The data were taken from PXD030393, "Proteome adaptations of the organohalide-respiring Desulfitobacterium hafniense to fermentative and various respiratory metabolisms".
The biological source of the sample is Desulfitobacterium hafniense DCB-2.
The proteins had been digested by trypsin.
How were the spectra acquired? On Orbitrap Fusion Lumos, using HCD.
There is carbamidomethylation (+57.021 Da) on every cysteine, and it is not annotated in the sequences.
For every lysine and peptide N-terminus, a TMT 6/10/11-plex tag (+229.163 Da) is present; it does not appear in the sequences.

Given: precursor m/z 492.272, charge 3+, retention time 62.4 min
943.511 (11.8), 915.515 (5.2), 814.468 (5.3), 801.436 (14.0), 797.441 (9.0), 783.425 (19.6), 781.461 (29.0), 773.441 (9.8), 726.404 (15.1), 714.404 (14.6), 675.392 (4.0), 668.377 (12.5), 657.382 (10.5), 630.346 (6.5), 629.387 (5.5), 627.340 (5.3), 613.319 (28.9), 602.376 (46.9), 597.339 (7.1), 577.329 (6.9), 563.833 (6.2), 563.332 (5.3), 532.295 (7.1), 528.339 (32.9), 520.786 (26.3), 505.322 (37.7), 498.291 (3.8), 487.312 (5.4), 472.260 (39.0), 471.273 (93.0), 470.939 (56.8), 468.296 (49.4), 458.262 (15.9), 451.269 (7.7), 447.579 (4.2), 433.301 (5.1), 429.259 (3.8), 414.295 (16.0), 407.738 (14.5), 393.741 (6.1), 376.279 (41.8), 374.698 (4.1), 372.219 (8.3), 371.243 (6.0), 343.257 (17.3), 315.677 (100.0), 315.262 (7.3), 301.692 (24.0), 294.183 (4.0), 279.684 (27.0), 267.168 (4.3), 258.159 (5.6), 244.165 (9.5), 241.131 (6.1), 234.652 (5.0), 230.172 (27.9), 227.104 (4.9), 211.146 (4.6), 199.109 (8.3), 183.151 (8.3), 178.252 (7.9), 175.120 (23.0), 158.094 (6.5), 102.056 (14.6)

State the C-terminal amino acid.
R, that is, arginine.

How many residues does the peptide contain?
10 amino acid residues.

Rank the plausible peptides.
REDLAEPLM(+15.99)R
Confidence in the match: 99%
Alternatives: none

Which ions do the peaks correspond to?
imm(E): 102.056
y1-NH3: 158.094
y1: 175.120
whole tag: 230.172
y2-CH4SO: 258.159
b3^2: 315.677
y3-CH4SO: 371.243
b4^2: 372.219
b5^2: 407.738
y4-CH4SO: 468.296
parent-CH4SO^3: 470.939
parent-CH4SO^3 13C: 471.273
b6^2: 472.260
b2-NH3: 498.291
b7^2: 520.786
y4: 532.295
b8^2: 577.329
y5-CH4SO: 597.339
b3-NH3: 613.319
b3: 630.346
y6-CH4SO: 668.377
b4-NH3: 726.404
y7-CH4SO: 781.461
b5-NH3: 797.441
b5: 814.468
a6: 915.515
b6: 943.511

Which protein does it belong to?
UTP--glucose-1-phosphate uridylyltransferase (Dhaf_4514, B8FWL7), residues 275 to 284.